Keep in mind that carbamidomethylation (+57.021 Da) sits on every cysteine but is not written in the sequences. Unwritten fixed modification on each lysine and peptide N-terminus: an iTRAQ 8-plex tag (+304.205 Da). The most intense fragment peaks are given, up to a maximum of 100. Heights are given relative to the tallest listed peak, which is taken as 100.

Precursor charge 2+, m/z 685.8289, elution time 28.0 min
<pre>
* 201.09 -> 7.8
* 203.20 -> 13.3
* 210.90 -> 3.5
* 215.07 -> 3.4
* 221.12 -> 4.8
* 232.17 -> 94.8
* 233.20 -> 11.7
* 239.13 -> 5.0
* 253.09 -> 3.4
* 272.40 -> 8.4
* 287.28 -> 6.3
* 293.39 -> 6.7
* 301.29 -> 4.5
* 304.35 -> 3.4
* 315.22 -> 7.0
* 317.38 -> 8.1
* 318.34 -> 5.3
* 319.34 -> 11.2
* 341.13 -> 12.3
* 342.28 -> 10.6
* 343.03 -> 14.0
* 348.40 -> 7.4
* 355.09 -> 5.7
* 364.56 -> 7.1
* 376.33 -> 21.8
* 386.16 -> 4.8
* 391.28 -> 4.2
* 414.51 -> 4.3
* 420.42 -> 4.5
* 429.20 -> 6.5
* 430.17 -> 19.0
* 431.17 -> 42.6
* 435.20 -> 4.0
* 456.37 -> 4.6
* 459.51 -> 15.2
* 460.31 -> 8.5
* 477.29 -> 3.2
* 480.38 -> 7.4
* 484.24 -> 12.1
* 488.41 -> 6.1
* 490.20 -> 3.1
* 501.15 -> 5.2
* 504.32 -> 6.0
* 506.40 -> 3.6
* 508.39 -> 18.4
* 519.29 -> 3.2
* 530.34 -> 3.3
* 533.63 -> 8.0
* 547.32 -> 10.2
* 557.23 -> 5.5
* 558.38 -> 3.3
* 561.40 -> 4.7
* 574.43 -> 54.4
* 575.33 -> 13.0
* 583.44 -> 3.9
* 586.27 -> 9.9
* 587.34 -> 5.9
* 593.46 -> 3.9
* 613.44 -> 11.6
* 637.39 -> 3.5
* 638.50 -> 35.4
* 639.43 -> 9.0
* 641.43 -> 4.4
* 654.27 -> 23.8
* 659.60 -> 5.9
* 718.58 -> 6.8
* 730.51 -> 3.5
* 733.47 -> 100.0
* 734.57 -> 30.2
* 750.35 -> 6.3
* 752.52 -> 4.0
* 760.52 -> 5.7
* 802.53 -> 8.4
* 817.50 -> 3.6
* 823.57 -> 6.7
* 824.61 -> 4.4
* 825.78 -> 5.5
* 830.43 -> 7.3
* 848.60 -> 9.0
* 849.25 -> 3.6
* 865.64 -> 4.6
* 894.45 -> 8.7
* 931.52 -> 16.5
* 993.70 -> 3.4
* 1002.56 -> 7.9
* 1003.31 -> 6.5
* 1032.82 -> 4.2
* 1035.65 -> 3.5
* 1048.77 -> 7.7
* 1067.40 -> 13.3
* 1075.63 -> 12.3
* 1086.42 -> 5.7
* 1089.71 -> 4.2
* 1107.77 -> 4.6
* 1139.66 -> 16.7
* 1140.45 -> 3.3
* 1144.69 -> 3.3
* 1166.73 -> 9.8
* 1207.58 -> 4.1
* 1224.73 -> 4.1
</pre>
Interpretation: AM(+15.99)N(+0.98)GESLDGR 98%
Molecular formula: C47[13C]7H91N16[15N]O22S; Precursor mass error: -1.3 ppm; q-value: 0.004; From protein: RNA-binding protein 3 (Rbm3, Q925G0); Position in protein: 66-75
Peak assignments: 733.47 -> y7; 232.17 -> y2; 638.50 -> b3; 734.57 -> y7+i; 376.33 -> b1; 1139.66 -> b8; 547.32 -> y5; 848.60 -> y8; 639.43 -> b3+i; 894.45 -> b6-NH3; 348.40 -> a1; 830.43 -> y8-H2O; 530.34 -> y5-NH3

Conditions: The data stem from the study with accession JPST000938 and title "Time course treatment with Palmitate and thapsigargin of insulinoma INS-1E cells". Taxon: Rattus rattus. Recorded for this sample: material: INS-1E insulinoma cells; strain: INS-1E. Enzymatic digestion was performed using trypsin. The instrument was LTQ Orbitrap Velos, and the fragmentation method was CID. Fragment m/z values are accurate only to about 0.5.